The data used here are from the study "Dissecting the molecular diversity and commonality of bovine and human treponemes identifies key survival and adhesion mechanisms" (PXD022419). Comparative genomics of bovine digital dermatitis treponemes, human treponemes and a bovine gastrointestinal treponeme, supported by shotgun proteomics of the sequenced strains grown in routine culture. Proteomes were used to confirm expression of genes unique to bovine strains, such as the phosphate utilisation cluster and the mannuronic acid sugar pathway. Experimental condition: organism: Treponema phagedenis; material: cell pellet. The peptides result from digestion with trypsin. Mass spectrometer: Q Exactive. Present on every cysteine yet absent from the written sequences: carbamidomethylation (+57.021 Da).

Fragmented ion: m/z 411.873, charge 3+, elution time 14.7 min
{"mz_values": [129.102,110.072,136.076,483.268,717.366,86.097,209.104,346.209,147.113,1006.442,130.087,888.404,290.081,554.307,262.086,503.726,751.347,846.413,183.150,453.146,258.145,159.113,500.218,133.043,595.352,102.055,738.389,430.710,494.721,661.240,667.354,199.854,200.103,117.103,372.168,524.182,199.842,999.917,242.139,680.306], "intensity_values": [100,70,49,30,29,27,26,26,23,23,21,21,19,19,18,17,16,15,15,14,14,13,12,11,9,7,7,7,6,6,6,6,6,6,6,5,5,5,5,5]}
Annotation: y1-H2O = 129.102; immonium H = 110.072; immonium Y = 136.076; y4 = 483.268; y6 = 717.366; internal AH = 209.104; y3 = 346.209; y1 = 147.113; y8 = 1006.442; y1-NH3 = 130.087; b7 = 888.404; internal CE = 290.081; y5 = 554.307; internal CE-CO = 262.086; y8++ = 503.726; b6 = 751.347; y7 = 846.413; internal CEY = 453.146; y2-NH3 = 258.145; b4-NH3 = 500.218; immonium C(cam) = 133.043; immonium E = 102.055; y8-H2O++ = 494.721; internal AQ = 200.103; internal YAH = 372.168; internal CEYA = 524.182; y4++ = 242.139; b5 = 680.306
Shortlist:
* KVCEYAHAQK, confident
Chemical formula: C53H84N16O16S
Theoretical neutral mass: 1232.5972 Da
Matched intensity: 85%
Source protein: Class II fructose-1,6-bisphosphate aldolase (fba, A0A0B7GVL6)
Precursor neutral mass: 1232.597 Da
Residues whose order the peaks leave open: K1-V2, A8-Q9